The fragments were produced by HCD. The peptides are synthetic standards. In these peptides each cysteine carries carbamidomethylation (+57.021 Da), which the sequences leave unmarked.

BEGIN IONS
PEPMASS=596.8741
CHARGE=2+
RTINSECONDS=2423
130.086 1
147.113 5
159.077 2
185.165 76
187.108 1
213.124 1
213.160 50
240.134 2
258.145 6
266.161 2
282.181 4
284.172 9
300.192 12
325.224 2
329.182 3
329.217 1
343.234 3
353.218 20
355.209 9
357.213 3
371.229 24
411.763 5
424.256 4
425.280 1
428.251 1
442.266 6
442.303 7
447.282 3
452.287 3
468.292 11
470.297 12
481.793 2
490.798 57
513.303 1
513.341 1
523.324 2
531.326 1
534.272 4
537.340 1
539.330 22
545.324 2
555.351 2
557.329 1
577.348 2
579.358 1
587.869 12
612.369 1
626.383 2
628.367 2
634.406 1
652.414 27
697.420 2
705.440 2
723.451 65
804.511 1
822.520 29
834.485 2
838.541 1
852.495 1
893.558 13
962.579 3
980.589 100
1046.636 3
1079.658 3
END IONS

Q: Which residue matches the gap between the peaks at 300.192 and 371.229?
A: Difference 71.037, in line with alanine (A) (residue mass 71.037).

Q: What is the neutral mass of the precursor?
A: 1191.734 Da, from (m/z − 1.00728) × 2.

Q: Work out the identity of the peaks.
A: y1 +K = 147.113, y2 +H = 284.172, y3 +A = 355.209, y4 +L = 468.292, y5 +A = 539.330, y6 +I = 652.414, y7 +A = 723.451, y8 +V = 822.520, y8²⁺ = 411.763, y9 +A = 893.558, y9²⁺ = 447.282, y10 +S = 980.589, y10²⁺ = 490.798, y11 +V = 1079.658, b2 +LV = 213.160, b3 +S = 300.192, b4 +A = 371.229, b5 +V = 470.297, b9 = 838.541, b11 +AH = 1046.636, y1-NH3 = 130.086, y2-H2O = 266.161, y10-H2O = 962.579, y10-H2O²⁺ = 481.793, y11-H2O²⁺ = 531.326, b3-H2O = 282.181, b4-H2O = 353.218, b5-H2O = 452.287, b6-H2O = 523.324, a2 = 185.165, a4 = 343.234, a5 = 442.303, p-H2O²⁺ = 587.869, SA internal = 159.077, VS internal = 187.108, VSA-H2O internal = 240.134, VSA internal = 258.145, SAVA internal = 329.182, VSAV internal = 357.213

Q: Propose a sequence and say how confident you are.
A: LVSAVAIALAHK
ID confidence: almost certain, 99%

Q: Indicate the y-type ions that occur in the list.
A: y1, y2, y3, y4, y5, y6, y7, y8, y9, y10 and y11.